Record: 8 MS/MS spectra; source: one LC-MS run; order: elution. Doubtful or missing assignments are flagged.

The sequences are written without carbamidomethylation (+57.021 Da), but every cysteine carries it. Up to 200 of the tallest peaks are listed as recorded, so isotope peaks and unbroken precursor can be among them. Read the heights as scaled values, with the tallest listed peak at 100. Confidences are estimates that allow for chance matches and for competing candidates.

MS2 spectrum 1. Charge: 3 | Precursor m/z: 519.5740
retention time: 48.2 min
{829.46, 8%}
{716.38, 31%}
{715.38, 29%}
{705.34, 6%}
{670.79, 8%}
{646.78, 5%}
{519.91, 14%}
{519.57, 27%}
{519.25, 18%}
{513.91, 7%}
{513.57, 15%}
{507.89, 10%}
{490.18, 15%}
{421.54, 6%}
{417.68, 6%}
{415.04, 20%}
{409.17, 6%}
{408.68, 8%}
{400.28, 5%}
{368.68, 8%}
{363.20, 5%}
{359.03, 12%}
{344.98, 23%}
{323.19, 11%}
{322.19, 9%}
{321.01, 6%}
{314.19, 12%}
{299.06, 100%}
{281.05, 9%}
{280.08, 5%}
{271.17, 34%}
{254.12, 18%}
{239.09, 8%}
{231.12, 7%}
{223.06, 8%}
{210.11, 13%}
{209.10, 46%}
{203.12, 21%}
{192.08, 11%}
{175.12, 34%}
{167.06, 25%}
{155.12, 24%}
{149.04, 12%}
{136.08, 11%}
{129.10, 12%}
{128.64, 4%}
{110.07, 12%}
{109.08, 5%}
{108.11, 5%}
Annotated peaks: none
Assignment: no reliable match

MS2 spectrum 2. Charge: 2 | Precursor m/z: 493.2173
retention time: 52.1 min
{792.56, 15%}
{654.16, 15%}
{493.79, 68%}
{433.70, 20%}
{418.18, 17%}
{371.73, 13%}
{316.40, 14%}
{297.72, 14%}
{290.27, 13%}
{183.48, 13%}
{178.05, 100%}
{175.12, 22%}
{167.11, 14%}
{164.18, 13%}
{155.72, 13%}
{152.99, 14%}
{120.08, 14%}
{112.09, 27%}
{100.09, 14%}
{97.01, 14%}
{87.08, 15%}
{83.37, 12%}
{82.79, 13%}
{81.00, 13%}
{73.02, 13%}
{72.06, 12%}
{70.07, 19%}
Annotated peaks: none
Assignment: no peptide assigned

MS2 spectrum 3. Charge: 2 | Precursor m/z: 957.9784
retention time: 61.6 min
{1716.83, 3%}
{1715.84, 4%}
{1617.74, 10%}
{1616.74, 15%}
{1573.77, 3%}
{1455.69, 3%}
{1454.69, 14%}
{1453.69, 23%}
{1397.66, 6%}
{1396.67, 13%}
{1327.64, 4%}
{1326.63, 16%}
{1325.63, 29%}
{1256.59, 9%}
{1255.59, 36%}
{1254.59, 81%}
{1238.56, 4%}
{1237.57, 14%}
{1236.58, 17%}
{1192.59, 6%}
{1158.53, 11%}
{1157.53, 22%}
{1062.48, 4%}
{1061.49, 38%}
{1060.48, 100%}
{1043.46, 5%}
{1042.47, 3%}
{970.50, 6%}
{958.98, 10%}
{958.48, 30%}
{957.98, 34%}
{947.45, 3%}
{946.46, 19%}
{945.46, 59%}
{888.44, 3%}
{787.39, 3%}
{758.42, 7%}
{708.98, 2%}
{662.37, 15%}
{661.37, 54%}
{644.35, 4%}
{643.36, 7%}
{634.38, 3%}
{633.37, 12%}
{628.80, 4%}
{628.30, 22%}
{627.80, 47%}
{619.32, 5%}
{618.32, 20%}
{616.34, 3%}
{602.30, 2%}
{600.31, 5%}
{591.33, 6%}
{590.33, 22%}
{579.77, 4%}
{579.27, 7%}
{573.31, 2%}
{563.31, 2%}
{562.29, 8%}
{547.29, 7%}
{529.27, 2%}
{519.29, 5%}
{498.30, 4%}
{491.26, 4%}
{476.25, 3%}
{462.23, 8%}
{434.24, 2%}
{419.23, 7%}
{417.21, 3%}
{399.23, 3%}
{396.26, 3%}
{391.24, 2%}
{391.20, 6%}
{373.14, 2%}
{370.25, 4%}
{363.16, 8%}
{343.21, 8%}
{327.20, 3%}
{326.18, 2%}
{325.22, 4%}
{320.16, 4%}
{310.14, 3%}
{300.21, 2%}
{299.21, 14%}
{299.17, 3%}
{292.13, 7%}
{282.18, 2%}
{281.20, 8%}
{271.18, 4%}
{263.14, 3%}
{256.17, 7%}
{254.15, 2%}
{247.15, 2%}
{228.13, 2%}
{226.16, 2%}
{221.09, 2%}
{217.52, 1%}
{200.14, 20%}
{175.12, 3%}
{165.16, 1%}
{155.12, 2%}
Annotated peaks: none
Assignment: no reliable match

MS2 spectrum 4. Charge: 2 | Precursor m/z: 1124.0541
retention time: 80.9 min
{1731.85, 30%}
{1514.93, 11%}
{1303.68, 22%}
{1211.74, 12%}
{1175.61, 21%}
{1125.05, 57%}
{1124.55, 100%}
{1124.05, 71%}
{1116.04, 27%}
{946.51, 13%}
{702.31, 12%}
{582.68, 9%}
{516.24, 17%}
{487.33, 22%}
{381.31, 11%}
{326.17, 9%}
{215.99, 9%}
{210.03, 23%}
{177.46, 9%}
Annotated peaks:
* 487.33 = y(4)+
* 946.51 = y(8)+
* 1175.61 = y(10)+
* 1303.68 = y(11)+
* 1731.85 = y(15)+
* 516.24 = b(5)+
* 702.31 = b(7)+
* 1124.05 = parent++
* 1124.55 = parent++ iso1
* 1125.05 = parent++ iso2
Assignment: SGNKEGEELQQTACLDALKR (fairly confident)
Molecular formula: C91H155N29O35S
Precursor mass error: -1.1 ppm
Matched intensity: 75%
Bond coverage: 6 of 19
Source protein: Enoyl-CoA hydratase/isomerase domain-containing protein (C3747_76g226, A0A2V2WN03)
Species: Trypanosoma cruzi
Stretches of unproven order: S1-E5, G6-E7, E8-L9, Q11-T12, A13-D16, A17-R20

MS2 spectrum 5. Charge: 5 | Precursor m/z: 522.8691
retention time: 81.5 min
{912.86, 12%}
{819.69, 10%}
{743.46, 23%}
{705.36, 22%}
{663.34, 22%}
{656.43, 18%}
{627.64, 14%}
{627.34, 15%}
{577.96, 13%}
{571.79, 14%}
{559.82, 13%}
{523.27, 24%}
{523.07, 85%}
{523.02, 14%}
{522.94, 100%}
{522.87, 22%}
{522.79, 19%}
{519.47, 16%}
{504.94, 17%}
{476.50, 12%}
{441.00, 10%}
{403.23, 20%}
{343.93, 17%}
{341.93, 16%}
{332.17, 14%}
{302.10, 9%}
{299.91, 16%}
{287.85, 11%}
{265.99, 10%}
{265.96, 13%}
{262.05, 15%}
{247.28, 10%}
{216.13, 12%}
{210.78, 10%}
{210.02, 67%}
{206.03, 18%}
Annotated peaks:
* 403.23 = y(3)+
* 663.34 = y(5)+
* 332.17 = y(5)++
* 627.34 = y(10)++
* 571.79 = b(10)++
* 522.87 = parent^5
Assignment: QAQGISKWDQSQSHRPLPYVER (tentative)

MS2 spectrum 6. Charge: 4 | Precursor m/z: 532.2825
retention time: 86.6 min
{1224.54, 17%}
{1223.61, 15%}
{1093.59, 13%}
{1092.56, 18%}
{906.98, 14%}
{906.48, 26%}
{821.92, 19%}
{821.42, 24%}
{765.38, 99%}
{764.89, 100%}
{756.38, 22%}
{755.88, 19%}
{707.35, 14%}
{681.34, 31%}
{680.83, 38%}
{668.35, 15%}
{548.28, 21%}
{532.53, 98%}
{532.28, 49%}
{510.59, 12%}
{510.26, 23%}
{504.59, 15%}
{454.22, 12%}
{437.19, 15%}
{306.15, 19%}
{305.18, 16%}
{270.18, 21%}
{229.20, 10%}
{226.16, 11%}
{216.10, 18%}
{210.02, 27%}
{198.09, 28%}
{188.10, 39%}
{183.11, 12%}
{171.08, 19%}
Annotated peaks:
* 305.18 = y(3)+
* 906.48 = y(8)+
* 1092.56 = y(9)+
* 1223.61 = y(10)+
* 680.83 = y(11)++
* 454.22 = y(11)+++
* 764.89 = y(13)++
* 510.26 = y(13)+++
* 821.42 = y(14)++
* 216.10 = b(2)+
* 707.35 = y(12)-H2O++
* 755.88 = y(13)-H2O++
* 756.38 = y(13)-NH3++
* 198.09 = b(2)-H2O+
* 188.10 = a(2)+
* 532.28 = parent++++
* 270.18 = int VGL
* 306.15 = int PAH
* 437.19 = int PAHM
* 510.59 = y(13)+++ iso1
* 532.53 = parent++++ iso1
* 681.34 = y(11)++ iso1
* 765.38 = y(13)++ iso1
* 821.92 = y(14)++ iso1
Assignment: NTVGLLPAHMWETDKKTGK (fairly confident)
Molecular formula: C94H152N26O28S
Precursor mass error: +0.9 ppm
Matched intensity: 82%
Bond coverage: 8 of 18
Stretches of unproven order: N1-T2, V3-L5, P7-A8, E12-K16, T17-K19

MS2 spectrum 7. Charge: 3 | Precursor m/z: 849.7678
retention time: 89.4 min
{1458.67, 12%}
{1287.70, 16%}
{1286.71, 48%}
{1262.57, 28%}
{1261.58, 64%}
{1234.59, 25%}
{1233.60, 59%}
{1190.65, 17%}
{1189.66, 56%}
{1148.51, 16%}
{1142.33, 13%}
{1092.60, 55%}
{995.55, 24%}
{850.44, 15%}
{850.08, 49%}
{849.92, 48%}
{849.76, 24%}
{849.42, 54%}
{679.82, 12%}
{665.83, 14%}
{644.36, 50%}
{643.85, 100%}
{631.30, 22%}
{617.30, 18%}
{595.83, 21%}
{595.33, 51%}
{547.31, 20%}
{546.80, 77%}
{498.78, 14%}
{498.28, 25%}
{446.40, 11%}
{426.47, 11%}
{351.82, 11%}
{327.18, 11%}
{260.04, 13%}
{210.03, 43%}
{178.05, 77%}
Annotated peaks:
* 995.55 = y(9)+
* 498.28 = y(9)++
* 1092.60 = y(10)+
* 546.80 = y(10)++
* 1189.66 = y(11)+
* 595.33 = y(11)++
* 1286.71 = y(12)+
* 643.85 = y(12)++
* 1148.51 = b(10)+
* 1261.58 = b(11)+
* 631.30 = b(11)++
* 679.82 = b(12)++
* 849.76 = parent+++
* 498.78 = y(9)++ iso1
* 547.31 = y(10)++ iso1
* 595.83 = y(11)++ iso1
* 644.36 = y(12)++ iso1
* 1287.70 = y(12)+ iso1
Assignment: ARKCEETGESLPPPPPVSELTPR (tentative)

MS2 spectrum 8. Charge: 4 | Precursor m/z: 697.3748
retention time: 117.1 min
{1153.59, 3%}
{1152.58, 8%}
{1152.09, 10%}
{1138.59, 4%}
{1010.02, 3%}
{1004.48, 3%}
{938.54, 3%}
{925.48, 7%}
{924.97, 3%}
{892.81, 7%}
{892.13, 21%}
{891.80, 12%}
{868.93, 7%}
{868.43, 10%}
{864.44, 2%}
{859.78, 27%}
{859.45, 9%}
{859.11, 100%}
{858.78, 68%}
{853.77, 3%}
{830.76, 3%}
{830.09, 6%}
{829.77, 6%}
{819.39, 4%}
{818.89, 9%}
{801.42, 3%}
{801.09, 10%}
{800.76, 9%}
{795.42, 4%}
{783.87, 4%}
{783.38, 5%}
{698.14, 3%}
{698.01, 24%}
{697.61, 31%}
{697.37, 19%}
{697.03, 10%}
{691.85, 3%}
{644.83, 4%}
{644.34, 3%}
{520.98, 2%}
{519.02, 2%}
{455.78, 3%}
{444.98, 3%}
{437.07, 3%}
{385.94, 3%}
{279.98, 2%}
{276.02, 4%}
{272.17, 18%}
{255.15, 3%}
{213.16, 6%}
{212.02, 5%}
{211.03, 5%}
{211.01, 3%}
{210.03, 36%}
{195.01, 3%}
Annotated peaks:
* 272.17 = y(2)+
* 644.34 = y(10)++
* 783.38 = y(12)++
* 818.89 = y(13)++
* 868.43 = y(14)++
* 924.97 = y(15)++
* 1010.02 = y(17)++
* 1152.09 = y(19)++
* 800.76 = y(20)+++
* 829.77 = y(21)+++
* 858.78 = y(22)+++
* 891.80 = y(23)+++
* 213.16 = b(2)+
* 938.54 = b(9)+
* 255.15 = y(2)-NH3+
* 697.37 = parent++++
* 801.09 = y(20)+++ iso1
* 801.42 = y(20)+++ iso2
* 819.39 = y(13)++ iso1
* 830.09 = y(21)+++ iso1
* 859.11 = y(22)+++ iso1
* 868.93 = y(14)++ iso1
* 892.13 = y(23)+++ iso1
Assignment: IVSSPQRAVIVAYDRQPFFNPEPR (confident)
Molecular formula: C127H196N36O35
Precursor mass error: +1.3 ppm
Matched intensity: 59%
Bond coverage: 12 of 23
Stretches of unproven order: Q6-R7, A8-V9, Y13-D14, R15-E22, P23-R24

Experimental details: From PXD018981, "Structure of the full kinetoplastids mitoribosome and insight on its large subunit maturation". Species in the dataset: Leishmania tarentolae and Trypanosoma cruzi cruzi. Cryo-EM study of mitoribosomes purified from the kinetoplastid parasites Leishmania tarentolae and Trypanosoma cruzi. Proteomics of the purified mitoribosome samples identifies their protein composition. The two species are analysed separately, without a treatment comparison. Proteins were digested with trypsin. Data acquired on Q Exactive.